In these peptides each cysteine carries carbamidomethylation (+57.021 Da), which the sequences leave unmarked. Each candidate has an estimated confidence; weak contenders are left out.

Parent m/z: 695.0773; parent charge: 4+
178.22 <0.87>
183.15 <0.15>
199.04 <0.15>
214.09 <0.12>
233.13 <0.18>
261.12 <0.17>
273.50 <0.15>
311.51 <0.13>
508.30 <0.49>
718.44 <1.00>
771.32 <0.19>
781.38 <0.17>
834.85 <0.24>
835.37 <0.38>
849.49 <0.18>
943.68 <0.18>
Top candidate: SHNEACQENK(gg)DLQPYMPIPHVR
Confidence in the match: 60%
Precursor neutral mass: 2776.280 Da
Fragment annotation:
233.13  internal PY-CO
261.12  internal PY
508.30  y4
718.44  y6
834.85  b13^2+
835.37  b20^3+
849.49  y7

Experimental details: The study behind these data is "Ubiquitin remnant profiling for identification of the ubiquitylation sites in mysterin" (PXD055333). Sampled organism(s): Homo sapiens. Conditions of this sample: strain: HEK293T; material: cells; genotype: mysterin ATPase mutant (K2426A/K2775A) overexpression; extract: K-ε-GG ubiquitin remnant peptide enrichment. Enzyme used for proteolysis: trypsin. Instrument: Orbitrap Fusion Lumos, HCD.